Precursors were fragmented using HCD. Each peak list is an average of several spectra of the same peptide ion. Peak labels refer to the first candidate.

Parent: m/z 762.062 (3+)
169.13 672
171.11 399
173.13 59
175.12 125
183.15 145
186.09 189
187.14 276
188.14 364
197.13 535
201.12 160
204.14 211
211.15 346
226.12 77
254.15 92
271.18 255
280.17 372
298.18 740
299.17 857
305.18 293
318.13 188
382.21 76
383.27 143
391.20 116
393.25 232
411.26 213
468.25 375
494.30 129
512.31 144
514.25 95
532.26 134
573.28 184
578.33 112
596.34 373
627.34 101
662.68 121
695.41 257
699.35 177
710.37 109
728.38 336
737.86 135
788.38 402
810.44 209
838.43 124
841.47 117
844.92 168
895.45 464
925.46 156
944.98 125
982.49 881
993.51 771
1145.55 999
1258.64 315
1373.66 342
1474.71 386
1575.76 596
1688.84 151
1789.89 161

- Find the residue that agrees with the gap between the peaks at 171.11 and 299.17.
  The separation is 128.06, consistent with glutamine (Q) at residue mass 128.06.

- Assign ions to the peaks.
  169.13 → PV-28 internal
171.11 → b2
173.13 → VT-28 internal
186.09 → GQ internal
197.13 → PV internal
201.12 → VT internal
204.14 → y2
226.12 → QP internal
271.18 → a3
280.17 → PVT-18 internal
298.18 → PVT internal
299.17 → b3
305.18 → y3
318.13 → TTD internal
382.21 → GQPV internal
411.26 → PVTI internal
468.25 → y4
512.31 → PVTIT internal
573.28 → y10(2+)
578.33 → b6-18
596.34 → b6
662.68 → y18(3+)
695.41 → y6
737.86 → y13(2+)
788.38 → y14(2+)
810.44 → y7
844.92 → y15(2+)
895.45 → y16(2+)
925.46 → y8
944.98 → y17(2+)
982.49 → y9
993.51 → y18(2+)
1145.55 → y10
1258.64 → y11
1373.66 → y12
1575.76 → y14
1688.84 → b16
1789.89 → y16

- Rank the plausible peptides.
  {"IGQPVTITTDIYGDDVKYTGK": 0.99}